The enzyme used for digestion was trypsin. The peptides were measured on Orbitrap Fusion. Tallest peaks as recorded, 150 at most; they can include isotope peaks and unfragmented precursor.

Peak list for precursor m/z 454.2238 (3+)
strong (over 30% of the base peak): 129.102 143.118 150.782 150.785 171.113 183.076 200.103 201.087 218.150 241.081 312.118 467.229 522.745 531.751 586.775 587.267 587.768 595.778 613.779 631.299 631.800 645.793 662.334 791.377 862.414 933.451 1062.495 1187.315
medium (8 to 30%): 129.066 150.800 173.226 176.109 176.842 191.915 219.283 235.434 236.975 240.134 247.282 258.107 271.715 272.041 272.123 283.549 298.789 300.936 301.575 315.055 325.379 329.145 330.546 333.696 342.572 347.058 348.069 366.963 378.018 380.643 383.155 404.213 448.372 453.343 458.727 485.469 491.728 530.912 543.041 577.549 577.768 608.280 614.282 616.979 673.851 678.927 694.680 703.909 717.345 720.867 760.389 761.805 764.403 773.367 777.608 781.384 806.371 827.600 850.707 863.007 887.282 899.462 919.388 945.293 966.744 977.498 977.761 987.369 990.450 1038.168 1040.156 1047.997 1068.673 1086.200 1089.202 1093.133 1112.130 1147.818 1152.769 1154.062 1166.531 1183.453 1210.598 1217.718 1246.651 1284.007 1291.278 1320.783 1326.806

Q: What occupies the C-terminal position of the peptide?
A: Residue: lysine (K).

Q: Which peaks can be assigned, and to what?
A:
* 662.334 = y5
* 791.377 = y6 +E
* 862.414 = y7 +A
* 933.451 = y8 +A
* 467.229 = y8 2+
* 1062.495 = y9 +E
* 531.751 = y9 2+
* 595.778 = y10 2+ +Q
* 631.299 = y11 2+ +A
* 171.113 = b2 +VA
* 129.102 = y1-H2O
* 773.367 = y6-H2O
* 522.745 = y9-H2O 2+
* 586.775 = y10-H2O 2+
* 587.267 = y10-NH3 2+
* 143.118 = a2
* 272.123 = int EAA
* 329.145 = int AQE
* 587.768 = y10-NH3 2+ iso1
* 631.800 = y11 2+ iso1

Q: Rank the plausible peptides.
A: VAQEAAEEEEKK
Match confidence: firm

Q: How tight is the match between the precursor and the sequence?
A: By calculation the m/z is 454.2245, which means an error of -1.6 ppm.

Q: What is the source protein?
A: Uncharacterized protein (CHLRE_06g283800v5, A0A2K3DPU1), residues 946 to 957.